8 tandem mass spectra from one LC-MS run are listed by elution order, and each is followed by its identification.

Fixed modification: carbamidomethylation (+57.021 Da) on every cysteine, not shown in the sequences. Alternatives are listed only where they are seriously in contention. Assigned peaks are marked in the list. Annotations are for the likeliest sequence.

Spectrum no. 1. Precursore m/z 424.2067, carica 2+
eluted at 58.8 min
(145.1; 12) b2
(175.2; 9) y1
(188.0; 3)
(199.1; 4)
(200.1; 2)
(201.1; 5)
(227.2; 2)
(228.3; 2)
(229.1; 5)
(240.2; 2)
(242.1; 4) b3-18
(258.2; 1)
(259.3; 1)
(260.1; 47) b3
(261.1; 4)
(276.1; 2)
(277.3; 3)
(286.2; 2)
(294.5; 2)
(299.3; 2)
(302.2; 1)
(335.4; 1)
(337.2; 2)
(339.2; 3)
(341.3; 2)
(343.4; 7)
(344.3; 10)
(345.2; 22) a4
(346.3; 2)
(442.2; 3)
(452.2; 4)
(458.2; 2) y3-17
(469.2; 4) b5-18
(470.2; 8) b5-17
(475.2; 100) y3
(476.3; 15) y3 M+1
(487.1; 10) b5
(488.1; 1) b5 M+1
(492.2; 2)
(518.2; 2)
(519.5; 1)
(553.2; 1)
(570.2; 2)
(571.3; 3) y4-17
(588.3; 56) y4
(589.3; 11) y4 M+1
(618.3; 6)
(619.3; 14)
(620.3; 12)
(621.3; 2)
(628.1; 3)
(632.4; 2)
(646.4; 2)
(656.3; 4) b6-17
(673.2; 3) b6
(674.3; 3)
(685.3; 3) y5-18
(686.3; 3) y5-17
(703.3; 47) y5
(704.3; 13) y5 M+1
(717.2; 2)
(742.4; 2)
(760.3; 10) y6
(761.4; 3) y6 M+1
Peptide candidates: {"SGDLNWR": "99%"}

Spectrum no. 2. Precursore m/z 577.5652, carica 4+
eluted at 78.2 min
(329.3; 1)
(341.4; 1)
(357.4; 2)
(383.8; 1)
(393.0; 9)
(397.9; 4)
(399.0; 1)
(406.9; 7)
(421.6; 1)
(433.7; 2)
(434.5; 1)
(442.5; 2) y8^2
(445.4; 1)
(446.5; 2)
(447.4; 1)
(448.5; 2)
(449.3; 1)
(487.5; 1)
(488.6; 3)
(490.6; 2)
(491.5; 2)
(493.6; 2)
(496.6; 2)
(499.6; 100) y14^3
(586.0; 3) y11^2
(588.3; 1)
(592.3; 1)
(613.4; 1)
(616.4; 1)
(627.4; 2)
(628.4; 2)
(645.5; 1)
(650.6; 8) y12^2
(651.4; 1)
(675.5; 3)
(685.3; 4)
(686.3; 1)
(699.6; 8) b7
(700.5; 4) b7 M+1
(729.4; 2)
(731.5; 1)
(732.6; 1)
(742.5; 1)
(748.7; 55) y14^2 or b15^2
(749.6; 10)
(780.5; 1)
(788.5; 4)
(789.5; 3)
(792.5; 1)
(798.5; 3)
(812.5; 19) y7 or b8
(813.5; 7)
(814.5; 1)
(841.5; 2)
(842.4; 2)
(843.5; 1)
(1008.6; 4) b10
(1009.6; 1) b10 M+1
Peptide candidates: {"AIRDGEGLPVEGTEARPTLPTK": "90%"}

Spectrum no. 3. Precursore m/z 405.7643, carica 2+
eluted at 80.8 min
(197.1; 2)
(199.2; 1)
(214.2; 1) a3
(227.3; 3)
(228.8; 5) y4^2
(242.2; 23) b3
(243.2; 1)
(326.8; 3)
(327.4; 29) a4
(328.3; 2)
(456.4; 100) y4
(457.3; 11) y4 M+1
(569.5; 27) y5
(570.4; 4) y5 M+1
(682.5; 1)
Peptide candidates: {"AGILPIAR": "90%"}

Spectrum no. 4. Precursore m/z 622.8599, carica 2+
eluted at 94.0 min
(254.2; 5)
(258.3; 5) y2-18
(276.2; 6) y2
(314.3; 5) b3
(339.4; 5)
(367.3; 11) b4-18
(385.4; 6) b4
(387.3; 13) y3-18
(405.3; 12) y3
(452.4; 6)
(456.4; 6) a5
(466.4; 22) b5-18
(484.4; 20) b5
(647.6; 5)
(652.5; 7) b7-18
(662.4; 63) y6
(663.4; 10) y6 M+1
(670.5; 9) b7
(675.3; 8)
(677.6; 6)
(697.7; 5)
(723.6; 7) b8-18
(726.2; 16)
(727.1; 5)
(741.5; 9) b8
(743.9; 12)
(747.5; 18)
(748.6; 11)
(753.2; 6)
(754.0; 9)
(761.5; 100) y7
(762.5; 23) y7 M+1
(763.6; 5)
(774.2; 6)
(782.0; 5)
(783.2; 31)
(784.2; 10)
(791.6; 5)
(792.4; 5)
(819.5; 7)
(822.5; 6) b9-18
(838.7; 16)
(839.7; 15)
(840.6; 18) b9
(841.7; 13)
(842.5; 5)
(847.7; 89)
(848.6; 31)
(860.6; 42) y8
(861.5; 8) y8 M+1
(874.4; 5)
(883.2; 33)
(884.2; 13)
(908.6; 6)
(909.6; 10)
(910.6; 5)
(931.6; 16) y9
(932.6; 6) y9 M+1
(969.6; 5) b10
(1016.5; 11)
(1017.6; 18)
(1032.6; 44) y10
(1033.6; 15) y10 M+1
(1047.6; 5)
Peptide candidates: {"VLTAVVSAVEEK": "99%"}

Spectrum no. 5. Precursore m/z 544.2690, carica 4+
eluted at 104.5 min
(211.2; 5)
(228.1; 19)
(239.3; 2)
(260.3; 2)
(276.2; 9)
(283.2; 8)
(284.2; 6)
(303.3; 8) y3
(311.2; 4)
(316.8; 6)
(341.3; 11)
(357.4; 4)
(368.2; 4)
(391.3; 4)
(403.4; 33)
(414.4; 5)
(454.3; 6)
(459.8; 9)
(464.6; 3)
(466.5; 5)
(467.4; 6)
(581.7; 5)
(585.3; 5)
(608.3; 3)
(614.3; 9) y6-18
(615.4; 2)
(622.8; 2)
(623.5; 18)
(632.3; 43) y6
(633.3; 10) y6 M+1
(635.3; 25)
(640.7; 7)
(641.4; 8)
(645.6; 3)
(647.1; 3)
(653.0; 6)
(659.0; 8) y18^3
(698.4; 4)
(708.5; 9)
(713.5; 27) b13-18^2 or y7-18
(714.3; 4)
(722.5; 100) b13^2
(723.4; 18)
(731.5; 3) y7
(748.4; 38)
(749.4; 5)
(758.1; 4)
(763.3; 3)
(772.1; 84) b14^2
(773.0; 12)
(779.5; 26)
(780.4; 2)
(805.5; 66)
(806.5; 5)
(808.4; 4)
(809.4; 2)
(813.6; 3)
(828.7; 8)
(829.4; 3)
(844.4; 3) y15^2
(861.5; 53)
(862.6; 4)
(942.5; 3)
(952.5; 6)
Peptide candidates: {"TVNDGHDHLFGSYVLSEVGK": "90%"}

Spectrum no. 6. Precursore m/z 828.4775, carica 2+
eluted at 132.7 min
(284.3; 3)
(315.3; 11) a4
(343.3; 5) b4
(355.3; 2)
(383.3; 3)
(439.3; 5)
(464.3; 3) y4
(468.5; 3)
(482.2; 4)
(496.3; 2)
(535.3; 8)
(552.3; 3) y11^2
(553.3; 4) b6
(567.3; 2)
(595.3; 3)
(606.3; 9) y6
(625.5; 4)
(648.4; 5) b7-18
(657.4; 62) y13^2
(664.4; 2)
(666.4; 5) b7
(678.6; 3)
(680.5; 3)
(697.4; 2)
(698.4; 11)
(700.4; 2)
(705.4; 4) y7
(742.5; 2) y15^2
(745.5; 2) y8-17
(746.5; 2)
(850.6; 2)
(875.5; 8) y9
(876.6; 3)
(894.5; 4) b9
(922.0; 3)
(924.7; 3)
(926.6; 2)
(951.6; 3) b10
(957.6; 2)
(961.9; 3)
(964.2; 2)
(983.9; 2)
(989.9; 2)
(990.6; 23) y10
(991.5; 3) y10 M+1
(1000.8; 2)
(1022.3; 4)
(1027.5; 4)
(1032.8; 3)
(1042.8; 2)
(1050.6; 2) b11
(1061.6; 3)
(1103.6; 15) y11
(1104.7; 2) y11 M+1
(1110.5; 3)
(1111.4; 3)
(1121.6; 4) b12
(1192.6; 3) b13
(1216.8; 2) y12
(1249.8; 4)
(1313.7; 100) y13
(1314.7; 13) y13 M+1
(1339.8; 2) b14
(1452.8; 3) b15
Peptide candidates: {"ATGIPLIDLGVAAM(ox)LGK": "99%"}

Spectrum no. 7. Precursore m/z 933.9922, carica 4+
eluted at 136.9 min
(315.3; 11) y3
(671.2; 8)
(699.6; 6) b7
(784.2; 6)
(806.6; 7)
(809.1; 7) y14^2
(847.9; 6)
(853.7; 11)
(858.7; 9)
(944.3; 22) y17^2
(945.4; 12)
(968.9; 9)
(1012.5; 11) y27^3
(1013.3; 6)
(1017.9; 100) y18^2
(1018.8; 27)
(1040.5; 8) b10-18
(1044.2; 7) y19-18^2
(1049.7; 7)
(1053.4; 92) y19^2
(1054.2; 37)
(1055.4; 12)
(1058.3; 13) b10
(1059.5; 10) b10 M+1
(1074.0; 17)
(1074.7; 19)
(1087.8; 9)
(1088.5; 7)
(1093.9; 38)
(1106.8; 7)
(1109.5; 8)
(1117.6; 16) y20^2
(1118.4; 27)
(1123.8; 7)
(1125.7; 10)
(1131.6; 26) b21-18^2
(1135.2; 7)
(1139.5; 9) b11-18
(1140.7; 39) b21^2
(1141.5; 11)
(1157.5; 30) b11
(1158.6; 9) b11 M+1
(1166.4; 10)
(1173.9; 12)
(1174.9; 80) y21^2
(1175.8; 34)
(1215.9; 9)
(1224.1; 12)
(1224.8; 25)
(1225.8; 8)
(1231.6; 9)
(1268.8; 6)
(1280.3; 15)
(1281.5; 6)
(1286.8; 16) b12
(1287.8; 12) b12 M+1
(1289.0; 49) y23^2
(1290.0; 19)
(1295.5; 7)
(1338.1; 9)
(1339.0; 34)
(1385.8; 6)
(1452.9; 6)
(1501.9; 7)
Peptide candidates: {"AGLTLDQMDLVEVNEAFAAQYLAVEKELKLDPAK": "90%"}

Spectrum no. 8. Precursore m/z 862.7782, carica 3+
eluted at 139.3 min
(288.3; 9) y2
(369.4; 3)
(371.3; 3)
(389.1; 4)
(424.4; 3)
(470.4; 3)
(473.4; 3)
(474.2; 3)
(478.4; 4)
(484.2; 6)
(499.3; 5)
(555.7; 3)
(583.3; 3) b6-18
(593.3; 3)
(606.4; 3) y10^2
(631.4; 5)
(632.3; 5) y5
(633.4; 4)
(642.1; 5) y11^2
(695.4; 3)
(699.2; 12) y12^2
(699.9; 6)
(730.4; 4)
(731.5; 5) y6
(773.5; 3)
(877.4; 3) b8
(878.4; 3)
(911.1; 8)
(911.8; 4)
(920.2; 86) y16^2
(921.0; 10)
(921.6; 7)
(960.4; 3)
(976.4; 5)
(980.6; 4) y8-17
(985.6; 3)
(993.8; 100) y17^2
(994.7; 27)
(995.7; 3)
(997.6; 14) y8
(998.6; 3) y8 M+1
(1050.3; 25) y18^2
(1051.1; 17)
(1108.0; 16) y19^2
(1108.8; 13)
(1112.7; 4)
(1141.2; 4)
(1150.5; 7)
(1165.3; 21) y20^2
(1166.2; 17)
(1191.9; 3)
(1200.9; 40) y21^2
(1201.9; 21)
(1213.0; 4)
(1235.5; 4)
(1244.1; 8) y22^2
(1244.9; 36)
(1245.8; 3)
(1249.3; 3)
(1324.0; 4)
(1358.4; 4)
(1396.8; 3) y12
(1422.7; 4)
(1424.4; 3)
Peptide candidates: {"VSADDLFEVTLNATIHEVTQDLR": "99%"}

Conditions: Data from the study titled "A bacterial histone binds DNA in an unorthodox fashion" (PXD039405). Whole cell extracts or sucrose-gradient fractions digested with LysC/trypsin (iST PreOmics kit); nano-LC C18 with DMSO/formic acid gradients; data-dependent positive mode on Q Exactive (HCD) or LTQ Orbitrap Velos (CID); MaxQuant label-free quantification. Conditions of this sample: organism: Bdellovibrio bacteriovorus; material: cells; extract: sucrose gradient top fraction (soluble cytosolic proteins); method: LTQ Orbitrap Velos, CID, 120 min stepped gradient. Enzyme: trypsin. Ion dissociation was performed by CID. Fragments were measured at unit resolution, so match them within 0.5 m/z.